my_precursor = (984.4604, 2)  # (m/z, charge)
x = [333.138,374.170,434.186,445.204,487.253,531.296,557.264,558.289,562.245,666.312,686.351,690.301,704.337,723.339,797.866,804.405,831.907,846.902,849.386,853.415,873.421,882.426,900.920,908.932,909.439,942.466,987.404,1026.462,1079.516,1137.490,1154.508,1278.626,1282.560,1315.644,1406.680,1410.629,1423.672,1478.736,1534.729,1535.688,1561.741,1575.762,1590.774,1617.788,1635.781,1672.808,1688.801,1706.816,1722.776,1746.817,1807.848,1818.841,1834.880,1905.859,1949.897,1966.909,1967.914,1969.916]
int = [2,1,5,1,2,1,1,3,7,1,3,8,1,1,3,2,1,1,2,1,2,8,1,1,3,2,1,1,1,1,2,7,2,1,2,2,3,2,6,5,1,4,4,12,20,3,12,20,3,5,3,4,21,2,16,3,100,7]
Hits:
1) LMEIAQQQHAQQQTAGAD (prob. 99%)
Modifications: none
Precursor mass error: -5.3 ppm
Explained intensity: 77%
Bond coverage: 14 of 17
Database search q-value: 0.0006
Order not fixed by the main ion series: L1-E3, A10-Q11
Fragment annotation: 1967.91 prec, 1834.88 b(17), 1706.82 b(15), 1635.78 b(14), 1617.79 b(14)-18, 1688.80 b(15)-18, 882.43 b(16)(2+), 690.30 y(7), 1278.63 b(11), 562.25 y(6), 1534.73 b(13), 434.19 y(5), 1746.82 b(16)-17, 909.44 b(17)-17(2+), 558.29 b(5), 686.35 b(6), 797.87 y(15)(2+), 1154.51 y(11), 487.25 b(4), 942.47 b(8), 333.14 y(4), 873.42 b(16)-18(2+), 1410.63 y(13), 1282.56 y(12), 1406.68 b(12), 908.93 b(17)-18(2+), 374.17 b(3), 1137.49 y(11)-17, 1026.46 y(10), 1079.52 b(9)

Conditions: The protein sample was treated with trypsin for digestion. Measured on timsTOF Pro.